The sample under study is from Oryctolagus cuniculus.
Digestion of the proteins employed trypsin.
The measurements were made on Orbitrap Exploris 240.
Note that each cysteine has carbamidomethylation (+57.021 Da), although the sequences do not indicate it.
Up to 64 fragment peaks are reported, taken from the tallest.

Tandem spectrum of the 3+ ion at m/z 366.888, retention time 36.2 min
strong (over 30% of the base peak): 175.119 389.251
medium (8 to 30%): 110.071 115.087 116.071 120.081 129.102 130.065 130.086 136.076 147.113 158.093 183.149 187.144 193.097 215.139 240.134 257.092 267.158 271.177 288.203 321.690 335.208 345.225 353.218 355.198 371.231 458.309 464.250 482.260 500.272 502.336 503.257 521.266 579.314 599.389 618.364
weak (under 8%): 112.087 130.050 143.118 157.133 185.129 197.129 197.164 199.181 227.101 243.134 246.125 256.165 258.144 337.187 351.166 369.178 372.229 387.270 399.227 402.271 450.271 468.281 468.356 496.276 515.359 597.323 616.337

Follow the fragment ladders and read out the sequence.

Given a precursor m/z of 366.888 and a charge of 3+, the neutral mass equals 1097.642 Da.

y ions in order from the C-terminus, measured from water plus a proton (19.018):
y1 175.119: +156.101 = R
y2 288.203: +113.084 = L/I
y3 389.251: +101.048 = T
y4 502.336: +113.085 = L/I
y5 599.389: +97.053 = P
From the last y ion up to MH+: 499.26 = residues left unassigned

Take a proton (1.007) as the start and read the b series from the N-terminus:
b2 258.144: +257.137 = a gap consistent with E + K, or R + T
b3 371.231: +113.087 = L/I
b4 500.272: +129.041 = E
b5 597.323: +97.051 = P

Combined: [gap 257.137]LEPLTLR. These steps give only the mass of each gap. I and L are not distinguished.

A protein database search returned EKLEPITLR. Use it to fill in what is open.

257.137 Da is EK, whose residues add up to 257.138.
Its calculated mass is 1097.644 Da, and the precursor gives 1097.642.

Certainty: 0.99
Explained peaks: 175.119 -> y1; 288.203 -> y2; 389.251 -> y3; 502.336 -> y4; 599.389 -> y5; 258.144 -> b2; 371.231 -> b3; 500.272 -> b4; 597.323 -> b5; 158.093 -> y1-17; 271.177 -> y2-17; 372.229 -> y3-17; 240.134 -> b2-18; 353.218 -> b3-18; 482.260 -> b4-18; 579.314 -> b5-18; 187.144 -> int. IT-28; 197.129 -> int. IT-18; 215.139 -> int. IT; 227.101 -> int. EP; 243.134 -> int. LE; 468.281 -> int. KLEP; 112.087 -> Imm-R-17